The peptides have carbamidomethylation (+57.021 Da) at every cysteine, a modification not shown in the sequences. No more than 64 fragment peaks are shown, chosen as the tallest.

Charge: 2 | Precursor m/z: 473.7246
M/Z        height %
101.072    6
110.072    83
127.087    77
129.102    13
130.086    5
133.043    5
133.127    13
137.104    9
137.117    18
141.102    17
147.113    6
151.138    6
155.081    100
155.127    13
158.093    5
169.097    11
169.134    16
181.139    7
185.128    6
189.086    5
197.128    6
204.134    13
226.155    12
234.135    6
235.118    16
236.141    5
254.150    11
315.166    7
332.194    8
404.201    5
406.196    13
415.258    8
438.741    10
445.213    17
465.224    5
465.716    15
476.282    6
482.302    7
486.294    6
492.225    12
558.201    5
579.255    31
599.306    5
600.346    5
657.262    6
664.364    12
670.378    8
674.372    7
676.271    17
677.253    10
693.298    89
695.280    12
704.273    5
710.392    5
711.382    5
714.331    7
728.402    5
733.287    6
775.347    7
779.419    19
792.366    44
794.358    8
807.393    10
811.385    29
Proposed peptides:
* GPVNSCQGK (99%)
Modifications: only the fixed ones | Explained intensity: 52% | Source protein: Structural maintenance of chromosomes flexible hinge domain-containing protein 1 (SMCHD1, A6NHR9) | Order not fixed by the main ion series: none
Peak assignments:
101.072 immonium Q
127.087 a2+
129.102 y1-H2O+
130.086 y1-NH3+
133.043 immonium C(cam)
147.113 y1+
155.081 b2+
169.134 PV-CO internal
197.128 PV internal
204.134 y2+
226.155 a3+
236.141 b3-H2O+
254.150 b3+
315.166 y3-NH3+
332.194 y3+
445.213 y8++
492.225 y4+
579.255 y5+
676.271 y6-NH3+
693.298 y6+
775.347 y7-NH3+
792.366 y7+

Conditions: Derived from Homo sapiens. Experimental condition: extract: whole proteome; method: triplex SILAC (light/medium/heavy), basic reversed-phase fractionation, Q Exactive; silac mix: light lenalidomide 1 uM, medium lenalidomide 10 uM, heavy DMSO; fraction: 05. Protein digestion was performed with trypsin. Which fragmentation method? HCD.